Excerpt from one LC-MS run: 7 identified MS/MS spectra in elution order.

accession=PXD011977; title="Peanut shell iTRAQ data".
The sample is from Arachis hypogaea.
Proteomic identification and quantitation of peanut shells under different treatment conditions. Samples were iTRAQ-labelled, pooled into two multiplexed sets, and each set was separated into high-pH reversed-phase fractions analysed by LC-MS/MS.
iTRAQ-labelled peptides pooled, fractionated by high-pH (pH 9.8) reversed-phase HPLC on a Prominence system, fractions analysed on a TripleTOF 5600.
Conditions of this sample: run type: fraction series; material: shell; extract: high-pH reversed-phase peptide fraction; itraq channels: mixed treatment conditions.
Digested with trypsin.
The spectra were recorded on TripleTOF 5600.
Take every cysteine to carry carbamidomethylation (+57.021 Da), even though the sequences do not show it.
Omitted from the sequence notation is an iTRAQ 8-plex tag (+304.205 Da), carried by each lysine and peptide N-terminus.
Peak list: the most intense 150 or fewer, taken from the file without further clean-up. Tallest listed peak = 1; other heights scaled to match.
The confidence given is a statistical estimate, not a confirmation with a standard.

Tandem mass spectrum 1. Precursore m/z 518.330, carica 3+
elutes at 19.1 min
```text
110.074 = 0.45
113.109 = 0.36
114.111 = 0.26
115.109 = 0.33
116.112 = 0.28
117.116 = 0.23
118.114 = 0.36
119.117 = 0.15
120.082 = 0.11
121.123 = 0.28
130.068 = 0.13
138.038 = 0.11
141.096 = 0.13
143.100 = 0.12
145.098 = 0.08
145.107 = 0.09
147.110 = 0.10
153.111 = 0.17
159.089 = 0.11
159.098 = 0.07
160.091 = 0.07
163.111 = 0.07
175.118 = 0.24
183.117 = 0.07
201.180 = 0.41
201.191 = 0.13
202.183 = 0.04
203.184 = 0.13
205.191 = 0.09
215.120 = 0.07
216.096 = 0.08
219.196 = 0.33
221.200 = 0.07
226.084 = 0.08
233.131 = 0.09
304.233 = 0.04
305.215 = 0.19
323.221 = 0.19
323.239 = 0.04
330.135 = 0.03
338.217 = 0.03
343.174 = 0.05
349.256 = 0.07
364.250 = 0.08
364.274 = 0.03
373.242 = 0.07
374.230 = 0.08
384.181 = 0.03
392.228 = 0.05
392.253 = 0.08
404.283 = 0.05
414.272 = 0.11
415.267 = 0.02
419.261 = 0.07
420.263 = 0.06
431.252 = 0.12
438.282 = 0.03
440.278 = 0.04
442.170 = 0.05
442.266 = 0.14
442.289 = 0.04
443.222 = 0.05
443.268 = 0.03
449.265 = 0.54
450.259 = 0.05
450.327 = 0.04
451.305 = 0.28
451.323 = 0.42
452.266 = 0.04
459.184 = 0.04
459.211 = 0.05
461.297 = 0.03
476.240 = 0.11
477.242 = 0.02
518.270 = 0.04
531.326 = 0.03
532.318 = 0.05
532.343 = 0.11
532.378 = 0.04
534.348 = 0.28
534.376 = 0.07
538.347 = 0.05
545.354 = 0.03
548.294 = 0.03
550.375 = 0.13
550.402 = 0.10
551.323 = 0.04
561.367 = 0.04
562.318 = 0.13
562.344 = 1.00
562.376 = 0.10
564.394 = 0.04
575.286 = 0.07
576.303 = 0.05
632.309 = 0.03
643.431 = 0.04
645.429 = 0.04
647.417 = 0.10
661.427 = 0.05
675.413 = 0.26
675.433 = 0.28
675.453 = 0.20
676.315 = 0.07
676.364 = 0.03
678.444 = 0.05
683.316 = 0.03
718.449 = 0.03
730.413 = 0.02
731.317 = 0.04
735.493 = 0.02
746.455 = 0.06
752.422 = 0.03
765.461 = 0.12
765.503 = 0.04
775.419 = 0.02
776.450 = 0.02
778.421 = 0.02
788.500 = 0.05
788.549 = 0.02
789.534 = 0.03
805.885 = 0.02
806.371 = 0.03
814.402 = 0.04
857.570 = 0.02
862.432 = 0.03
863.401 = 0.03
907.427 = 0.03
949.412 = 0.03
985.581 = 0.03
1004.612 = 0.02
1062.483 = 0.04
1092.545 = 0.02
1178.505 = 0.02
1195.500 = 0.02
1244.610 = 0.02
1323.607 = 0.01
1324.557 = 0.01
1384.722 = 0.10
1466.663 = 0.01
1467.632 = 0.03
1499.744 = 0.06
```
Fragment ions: {"678.444": "y3 +QVK", "449.265": "b2 +SG", "562.344": "b3 +I", "675.433": "b4 +I", "532.378": "y2-H2O", "431.252": "b2-H2O", "364.250": "a1", "442.266": "int(IISQ)", "305.215": "tag ion", "113.109": "tag reporter", "114.111": "tag reporter", "115.109": "tag reporter", "116.112": "tag reporter", "117.116": "tag reporter", "118.114": "tag reporter", "119.117": "tag reporter", "121.123": "tag reporter", "443.268": "int(IISQ) 13C"}
Proposed sequence: SGIIISQVK, very likely, 95%
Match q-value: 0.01; Residues whose order the peaks leave open: S1-G2, I5-S6, Q7-K9

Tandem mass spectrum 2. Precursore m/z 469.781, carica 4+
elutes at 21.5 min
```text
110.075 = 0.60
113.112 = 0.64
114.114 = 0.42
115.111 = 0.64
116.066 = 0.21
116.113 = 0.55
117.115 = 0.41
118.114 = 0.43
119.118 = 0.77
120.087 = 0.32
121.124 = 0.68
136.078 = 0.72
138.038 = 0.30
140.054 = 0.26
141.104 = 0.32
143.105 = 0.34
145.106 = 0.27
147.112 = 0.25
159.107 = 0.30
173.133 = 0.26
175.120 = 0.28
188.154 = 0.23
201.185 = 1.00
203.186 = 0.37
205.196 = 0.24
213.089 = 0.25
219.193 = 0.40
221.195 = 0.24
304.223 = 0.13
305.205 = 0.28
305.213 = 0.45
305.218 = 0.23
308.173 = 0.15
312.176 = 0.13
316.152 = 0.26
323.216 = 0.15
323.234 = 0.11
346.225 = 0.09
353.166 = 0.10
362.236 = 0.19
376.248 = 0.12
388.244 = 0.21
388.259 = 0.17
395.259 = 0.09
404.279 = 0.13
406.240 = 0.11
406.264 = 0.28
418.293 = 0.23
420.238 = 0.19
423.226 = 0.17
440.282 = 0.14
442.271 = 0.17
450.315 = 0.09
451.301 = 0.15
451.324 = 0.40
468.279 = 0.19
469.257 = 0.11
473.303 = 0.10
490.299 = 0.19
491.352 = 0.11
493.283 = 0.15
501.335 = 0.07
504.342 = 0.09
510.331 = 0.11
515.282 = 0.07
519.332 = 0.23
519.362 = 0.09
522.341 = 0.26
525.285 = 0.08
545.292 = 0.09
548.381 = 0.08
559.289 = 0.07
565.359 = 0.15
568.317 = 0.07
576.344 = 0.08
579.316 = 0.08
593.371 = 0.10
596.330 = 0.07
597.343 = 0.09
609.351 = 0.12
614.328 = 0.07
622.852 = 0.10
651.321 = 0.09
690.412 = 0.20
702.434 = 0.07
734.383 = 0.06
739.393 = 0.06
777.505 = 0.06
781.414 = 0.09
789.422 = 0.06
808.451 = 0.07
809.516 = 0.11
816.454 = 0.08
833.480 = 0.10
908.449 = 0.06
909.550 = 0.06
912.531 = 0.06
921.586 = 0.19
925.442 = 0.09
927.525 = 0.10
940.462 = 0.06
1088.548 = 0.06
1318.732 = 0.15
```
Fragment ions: {"451.324": "y1 +K", "565.359": "y2 +N", "702.434": "y3 +H", "816.454": "y4 +N", "622.852": "y8++", "406.264": "b1 +T", "912.531": "y5-NH3", "614.328": "y8-NH3++", "501.335": "b2-H2O", "491.352": "a2", "305.213": "tag ion", "113.112": "tag reporter", "114.114": "tag reporter", "115.111": "tag reporter", "116.113": "tag reporter", "117.115": "tag reporter", "118.114": "tag reporter", "119.118": "tag reporter"}
Proposed sequence: TIISLDLNHNK, very likely, 90%
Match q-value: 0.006; Residues whose order the peaks leave open: S4-L7

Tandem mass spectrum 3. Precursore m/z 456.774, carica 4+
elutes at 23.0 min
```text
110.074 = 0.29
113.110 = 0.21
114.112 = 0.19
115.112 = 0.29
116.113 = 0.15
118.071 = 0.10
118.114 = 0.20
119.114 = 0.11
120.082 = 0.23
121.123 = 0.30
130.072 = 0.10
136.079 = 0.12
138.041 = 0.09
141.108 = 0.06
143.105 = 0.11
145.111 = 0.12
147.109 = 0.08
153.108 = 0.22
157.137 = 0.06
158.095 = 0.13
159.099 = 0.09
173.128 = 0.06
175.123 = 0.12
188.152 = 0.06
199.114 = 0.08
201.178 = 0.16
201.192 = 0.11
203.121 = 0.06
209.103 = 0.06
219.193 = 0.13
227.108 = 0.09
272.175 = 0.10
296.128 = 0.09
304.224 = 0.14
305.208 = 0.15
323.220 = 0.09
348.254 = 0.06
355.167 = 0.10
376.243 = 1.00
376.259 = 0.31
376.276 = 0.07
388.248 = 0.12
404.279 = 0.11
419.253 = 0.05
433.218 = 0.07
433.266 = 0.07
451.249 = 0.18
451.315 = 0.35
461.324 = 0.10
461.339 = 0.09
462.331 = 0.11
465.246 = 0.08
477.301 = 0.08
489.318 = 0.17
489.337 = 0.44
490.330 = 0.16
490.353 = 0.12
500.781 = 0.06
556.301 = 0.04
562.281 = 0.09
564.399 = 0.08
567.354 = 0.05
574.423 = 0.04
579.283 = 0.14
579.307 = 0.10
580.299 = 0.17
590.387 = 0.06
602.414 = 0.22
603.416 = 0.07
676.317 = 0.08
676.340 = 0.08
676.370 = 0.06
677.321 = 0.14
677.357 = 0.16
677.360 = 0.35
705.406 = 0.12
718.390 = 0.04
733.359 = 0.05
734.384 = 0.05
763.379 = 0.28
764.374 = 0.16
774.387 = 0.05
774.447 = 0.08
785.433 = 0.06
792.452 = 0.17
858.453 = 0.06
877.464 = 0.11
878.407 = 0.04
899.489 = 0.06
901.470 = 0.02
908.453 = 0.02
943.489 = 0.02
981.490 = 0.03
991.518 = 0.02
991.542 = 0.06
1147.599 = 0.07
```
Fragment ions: {"451.315": "y1 +K", "564.399": "y2 +L", "477.301": "b2 +TA", "590.387": "b3 +I", "705.406": "b4 +D", "792.452": "b5 +S", "465.246": "b6++ +H", "500.781": "b7++ +A", "1147.599": "b8 +F", "110.074": "immonium H", "113.110": "tag reporter", "114.112": "tag reporter", "115.112": "tag reporter", "116.113": "tag reporter", "118.114": "tag reporter", "119.114": "tag reporter", "121.123": "tag reporter"}
Proposed sequence: TAIDSHAFLLK, very likely, 90%
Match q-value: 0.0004; Residues whose order the peaks leave open: T1-A2

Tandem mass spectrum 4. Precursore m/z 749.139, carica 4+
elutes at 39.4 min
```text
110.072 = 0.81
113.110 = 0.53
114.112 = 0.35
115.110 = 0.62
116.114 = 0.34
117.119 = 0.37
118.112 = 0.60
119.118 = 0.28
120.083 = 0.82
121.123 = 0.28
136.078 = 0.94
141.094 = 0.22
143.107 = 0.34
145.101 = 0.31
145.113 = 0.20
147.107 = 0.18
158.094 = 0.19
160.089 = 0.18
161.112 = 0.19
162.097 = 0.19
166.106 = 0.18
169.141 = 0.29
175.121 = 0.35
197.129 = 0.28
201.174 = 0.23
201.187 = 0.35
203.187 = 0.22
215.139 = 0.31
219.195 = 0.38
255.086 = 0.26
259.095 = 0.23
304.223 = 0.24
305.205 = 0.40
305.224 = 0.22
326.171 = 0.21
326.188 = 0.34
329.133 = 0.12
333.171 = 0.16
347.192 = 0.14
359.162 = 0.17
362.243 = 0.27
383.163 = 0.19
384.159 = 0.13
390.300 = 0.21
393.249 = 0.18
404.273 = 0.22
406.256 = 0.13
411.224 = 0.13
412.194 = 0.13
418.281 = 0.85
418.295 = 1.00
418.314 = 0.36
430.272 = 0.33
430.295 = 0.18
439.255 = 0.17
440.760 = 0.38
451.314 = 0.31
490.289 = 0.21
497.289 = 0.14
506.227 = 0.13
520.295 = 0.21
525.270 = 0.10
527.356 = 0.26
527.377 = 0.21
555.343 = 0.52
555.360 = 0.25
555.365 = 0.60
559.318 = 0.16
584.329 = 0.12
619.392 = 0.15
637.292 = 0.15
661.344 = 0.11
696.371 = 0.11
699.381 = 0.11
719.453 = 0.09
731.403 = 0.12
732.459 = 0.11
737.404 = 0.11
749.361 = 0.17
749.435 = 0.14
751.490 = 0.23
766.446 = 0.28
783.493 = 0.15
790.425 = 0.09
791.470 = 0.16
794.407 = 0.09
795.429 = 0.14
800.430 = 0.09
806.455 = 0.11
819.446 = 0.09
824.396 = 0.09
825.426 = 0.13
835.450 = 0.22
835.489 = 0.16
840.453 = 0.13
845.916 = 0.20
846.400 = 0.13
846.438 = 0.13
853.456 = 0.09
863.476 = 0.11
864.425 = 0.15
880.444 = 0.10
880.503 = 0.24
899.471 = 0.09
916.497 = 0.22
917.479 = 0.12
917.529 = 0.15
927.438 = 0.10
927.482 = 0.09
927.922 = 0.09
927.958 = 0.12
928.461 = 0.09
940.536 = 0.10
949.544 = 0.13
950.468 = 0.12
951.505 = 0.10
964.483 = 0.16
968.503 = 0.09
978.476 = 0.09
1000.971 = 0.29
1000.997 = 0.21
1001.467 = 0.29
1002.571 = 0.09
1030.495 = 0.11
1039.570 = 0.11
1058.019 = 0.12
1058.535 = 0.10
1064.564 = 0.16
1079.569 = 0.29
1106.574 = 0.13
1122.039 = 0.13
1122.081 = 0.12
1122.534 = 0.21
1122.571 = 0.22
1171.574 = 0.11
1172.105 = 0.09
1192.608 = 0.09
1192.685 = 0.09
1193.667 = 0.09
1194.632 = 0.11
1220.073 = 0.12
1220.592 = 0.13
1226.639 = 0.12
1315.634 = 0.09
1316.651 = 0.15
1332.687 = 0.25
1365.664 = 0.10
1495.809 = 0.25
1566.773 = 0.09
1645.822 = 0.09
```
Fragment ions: {"175.121": "y1 +R", "430.272": "y4 +AAI", "559.318": "y5 +E", "835.450": "y7 +YL", "1106.574": "y9 +RD", "1332.687": "y11 +PE", "845.916": "y14++ +TQE", "927.438": "y15++ +Y", "1000.997": "y16++ +F", "1122.039": "y18++ +EI", "1171.574": "y19++ +V", "418.295": "b1 +L", "555.360": "b2 +H", "751.490": "b4 +PV", "880.503": "b5 +E", "440.760": "b5++", "158.094": "y1-NH3", "1315.634": "y11-NH3", "390.300": "a1", "527.356": "a2", "326.171": "int(PVE)", "439.255": "int(PVEI)", "525.270": "int(IFYT)", "110.072": "immonium H", "136.078": "immonium Y", "113.110": "tag reporter", "114.112": "tag reporter", "115.110": "tag reporter", "116.114": "tag reporter", "117.119": "tag reporter", "118.112": "tag reporter", "119.118": "tag reporter", "1122.534": "y18++ 13C"}
Proposed sequence: LHPVEIFYTQEPERDYLEAAIR, near certain, 99%
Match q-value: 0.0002; Residues whose order the peaks leave open: T9-E11, P12-E13, R14-D15, Y16-L17, A19-I21

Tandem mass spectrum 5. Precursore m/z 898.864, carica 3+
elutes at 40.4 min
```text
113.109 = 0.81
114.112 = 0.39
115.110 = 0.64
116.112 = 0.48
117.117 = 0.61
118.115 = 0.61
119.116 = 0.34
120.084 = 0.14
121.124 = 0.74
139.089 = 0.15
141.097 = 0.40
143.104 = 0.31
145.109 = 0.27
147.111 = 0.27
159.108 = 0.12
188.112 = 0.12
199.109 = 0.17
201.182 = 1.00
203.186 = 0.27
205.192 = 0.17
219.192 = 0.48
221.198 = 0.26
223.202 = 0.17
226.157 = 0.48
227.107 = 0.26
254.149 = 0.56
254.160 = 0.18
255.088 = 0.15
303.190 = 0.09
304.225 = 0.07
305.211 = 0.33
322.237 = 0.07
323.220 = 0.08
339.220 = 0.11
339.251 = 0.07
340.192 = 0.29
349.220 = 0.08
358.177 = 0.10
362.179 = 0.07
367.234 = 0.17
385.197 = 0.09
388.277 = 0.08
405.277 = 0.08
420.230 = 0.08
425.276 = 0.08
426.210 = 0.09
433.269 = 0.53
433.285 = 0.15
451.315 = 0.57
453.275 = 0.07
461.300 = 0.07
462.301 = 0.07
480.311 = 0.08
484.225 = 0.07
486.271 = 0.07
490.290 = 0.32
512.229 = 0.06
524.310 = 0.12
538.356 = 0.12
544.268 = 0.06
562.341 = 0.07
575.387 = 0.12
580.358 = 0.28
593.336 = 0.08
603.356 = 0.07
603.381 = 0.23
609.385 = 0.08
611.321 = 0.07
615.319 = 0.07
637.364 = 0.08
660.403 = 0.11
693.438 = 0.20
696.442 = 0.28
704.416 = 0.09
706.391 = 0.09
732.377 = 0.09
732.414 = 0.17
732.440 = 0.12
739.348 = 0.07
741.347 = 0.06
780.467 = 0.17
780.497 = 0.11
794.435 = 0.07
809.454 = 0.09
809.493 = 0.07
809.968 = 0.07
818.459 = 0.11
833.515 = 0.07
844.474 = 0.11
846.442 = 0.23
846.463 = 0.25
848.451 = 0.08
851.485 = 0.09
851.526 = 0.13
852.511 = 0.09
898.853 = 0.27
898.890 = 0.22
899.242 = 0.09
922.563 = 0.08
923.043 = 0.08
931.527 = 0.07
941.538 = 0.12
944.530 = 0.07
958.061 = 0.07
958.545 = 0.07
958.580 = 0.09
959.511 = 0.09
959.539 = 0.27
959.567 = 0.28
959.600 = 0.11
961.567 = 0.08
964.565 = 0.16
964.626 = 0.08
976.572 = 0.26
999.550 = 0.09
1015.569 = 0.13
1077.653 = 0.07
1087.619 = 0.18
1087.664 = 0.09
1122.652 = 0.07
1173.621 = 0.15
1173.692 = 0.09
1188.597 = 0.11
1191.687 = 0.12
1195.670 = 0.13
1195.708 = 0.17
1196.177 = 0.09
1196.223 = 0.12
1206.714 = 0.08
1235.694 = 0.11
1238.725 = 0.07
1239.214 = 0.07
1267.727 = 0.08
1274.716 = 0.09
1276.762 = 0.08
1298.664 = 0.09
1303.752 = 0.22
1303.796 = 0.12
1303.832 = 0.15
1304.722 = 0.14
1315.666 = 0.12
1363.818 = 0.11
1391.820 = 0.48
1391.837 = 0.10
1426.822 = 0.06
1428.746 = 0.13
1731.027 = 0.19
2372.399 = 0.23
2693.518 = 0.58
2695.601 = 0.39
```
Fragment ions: {"451.315": "y1 +K", "226.157": "y1++", "580.358": "y2 +E", "693.438": "y3 +I", "780.467": "y4 +S", "851.526": "y5 +A", "1206.714": "y8 +ELL", "1303.796": "y9 +P", "433.269": "b1 +Q", "490.290": "b2 +G", "603.381": "b3 +L", "732.414": "b4 +E", "846.463": "b5 +N", "959.539": "b6 +L", "1391.837": "b7 +K", "809.454": "b9++ +PE", "1731.027": "b10 +L", "922.563": "b11++ +L", "958.061": "b12++ +A", "1122.652": "b15++ +SIE", "562.341": "y2-H2O", "833.515": "y5-H2O", "941.538": "b6-H2O", "405.277": "a1", "575.387": "a3", "704.416": "a4", "818.459": "a5", "305.211": "tag ion", "113.109": "tag reporter", "114.112": "tag reporter", "115.110": "tag reporter", "116.112": "tag reporter", "117.117": "tag reporter", "118.115": "tag reporter", "119.116": "tag reporter"}
Proposed sequence: QGLENLKPELLASIEK, near certain, 99%
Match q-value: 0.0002; Residues whose order the peaks leave open: none

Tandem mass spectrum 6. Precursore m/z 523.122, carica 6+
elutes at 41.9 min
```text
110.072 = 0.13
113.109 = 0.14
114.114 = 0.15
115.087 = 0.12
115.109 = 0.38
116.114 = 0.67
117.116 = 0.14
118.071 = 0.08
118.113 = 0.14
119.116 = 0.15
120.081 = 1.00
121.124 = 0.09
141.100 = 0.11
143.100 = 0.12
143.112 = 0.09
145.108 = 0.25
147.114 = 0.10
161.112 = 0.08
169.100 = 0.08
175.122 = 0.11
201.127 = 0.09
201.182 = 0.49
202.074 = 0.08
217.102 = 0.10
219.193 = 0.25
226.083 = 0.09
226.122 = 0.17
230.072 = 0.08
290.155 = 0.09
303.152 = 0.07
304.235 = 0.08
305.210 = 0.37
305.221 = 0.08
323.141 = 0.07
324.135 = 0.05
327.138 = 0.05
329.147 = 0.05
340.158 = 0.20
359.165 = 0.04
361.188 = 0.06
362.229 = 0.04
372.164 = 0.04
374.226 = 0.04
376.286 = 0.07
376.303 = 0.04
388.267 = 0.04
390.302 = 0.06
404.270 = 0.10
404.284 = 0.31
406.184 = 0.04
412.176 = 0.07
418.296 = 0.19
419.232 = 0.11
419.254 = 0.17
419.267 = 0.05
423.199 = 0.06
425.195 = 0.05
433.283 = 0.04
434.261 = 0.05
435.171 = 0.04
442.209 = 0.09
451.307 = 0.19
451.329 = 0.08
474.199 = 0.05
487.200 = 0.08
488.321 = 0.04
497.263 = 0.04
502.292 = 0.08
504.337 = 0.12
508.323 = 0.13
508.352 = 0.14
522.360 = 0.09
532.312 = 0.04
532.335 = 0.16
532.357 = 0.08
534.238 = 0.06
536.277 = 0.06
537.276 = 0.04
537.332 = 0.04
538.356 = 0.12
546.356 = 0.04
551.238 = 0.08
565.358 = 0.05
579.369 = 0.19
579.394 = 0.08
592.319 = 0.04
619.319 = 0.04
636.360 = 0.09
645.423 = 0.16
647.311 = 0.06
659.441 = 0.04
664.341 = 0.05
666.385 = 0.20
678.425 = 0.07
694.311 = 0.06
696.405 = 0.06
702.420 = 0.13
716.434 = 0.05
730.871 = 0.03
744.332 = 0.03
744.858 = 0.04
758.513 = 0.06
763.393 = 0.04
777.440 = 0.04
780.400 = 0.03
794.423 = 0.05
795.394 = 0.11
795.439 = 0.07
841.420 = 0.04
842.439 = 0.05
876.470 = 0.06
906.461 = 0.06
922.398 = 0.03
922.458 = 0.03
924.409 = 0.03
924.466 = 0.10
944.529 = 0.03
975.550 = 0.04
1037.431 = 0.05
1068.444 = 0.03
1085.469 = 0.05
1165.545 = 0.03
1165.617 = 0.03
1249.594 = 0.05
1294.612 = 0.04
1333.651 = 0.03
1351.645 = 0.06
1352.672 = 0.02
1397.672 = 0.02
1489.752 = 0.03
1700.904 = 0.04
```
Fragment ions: {"579.369": "y3 +AGK", "404.284": "b1 +V", "666.385": "b3 +FD", "924.466": "b5 +EE", "1165.617": "b7 +LQ", "1351.645": "b9 +EG", "744.858": "b10++ +H", "1700.904": "b12 +VL", "906.461": "b5-H2O", "1333.651": "b9-H2O", "842.439": "b12-NH3++", "376.286": "a1", "110.072": "immonium H", "113.109": "tag reporter", "114.114": "tag reporter", "115.109": "tag reporter", "116.114": "tag reporter", "117.116": "tag reporter", "118.113": "tag reporter", "119.116": "tag reporter"}
Proposed sequence: VFDEELQEGHVLVVPQNFAVAGK, very likely, 90%
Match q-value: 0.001; Residues whose order the peaks leave open: F2-D3, L6-Q7, E8-G9, V11-L12, V13-V20, A21-K23

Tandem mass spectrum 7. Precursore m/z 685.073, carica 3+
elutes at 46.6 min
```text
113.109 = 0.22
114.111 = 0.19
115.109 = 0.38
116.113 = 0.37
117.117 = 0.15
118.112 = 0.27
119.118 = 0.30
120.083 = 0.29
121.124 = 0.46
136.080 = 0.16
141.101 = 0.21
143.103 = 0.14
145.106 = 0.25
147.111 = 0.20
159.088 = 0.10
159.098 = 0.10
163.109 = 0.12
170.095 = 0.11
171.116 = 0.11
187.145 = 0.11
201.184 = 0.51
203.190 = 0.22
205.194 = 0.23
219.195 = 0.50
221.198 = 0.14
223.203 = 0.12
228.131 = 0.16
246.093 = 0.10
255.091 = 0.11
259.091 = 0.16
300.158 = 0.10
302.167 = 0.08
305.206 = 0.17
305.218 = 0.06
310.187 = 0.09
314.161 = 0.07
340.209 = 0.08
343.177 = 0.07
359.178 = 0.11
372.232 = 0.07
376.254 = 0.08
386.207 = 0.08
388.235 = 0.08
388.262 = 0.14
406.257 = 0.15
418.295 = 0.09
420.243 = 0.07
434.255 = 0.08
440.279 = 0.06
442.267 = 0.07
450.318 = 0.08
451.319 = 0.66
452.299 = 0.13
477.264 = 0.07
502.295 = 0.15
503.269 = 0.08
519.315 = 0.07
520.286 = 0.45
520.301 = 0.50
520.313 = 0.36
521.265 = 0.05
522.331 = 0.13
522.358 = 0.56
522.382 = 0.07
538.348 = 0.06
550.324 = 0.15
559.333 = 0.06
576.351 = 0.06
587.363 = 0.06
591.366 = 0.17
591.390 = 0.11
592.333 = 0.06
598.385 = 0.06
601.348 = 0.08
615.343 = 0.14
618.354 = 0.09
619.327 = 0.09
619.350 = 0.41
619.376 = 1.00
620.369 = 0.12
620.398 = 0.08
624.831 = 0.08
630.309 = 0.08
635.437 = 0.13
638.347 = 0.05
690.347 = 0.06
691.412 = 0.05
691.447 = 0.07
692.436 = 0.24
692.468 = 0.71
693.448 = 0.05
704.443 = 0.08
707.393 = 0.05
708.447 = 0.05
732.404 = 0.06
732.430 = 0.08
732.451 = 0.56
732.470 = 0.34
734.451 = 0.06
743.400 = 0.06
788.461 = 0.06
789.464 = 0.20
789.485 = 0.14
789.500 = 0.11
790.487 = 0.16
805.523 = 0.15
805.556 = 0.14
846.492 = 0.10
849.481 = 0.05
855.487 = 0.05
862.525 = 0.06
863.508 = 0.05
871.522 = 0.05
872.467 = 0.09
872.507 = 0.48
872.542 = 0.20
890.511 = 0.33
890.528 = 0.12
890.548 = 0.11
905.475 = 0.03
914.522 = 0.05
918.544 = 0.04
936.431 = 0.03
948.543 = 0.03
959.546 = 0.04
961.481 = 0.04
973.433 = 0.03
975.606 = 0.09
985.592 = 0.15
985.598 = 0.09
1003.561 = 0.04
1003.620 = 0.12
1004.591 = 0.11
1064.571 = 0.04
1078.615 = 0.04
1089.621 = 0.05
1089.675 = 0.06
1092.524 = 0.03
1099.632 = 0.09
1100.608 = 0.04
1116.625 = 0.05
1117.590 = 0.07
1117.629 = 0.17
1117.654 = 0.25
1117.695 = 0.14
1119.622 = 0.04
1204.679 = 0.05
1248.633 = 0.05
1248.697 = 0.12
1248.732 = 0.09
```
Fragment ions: {"451.319": "y1 +K", "522.358": "y2 +A", "635.437": "y3 +L", "692.468": "y4 +G", "805.556": "y5 +L", "406.257": "b1 +T", "520.301": "b2 +N", "619.376": "b3 +V", "732.451": "b4 +I", "789.485": "b5 +G", "890.528": "b6 +T", "1003.620": "b7 +L", "1117.654": "b8 +N", "1248.697": "b9 +M", "502.295": "b2-H2O", "503.269": "b2-NH3", "872.507": "b6-H2O", "985.598": "b7-H2O", "1099.632": "b8-H2O", "1100.608": "b8-NH3", "591.366": "a3", "359.178": "int(LNM)", "386.207": "int(GTLN)", "113.109": "tag reporter", "114.111": "tag reporter", "115.109": "tag reporter", "116.113": "tag reporter", "117.117": "tag reporter", "118.112": "tag reporter", "119.118": "tag reporter"}
Proposed sequence: TNVIGTLNMLGLAK, near certain, 99%
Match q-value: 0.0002; Residues whose order the peaks leave open: none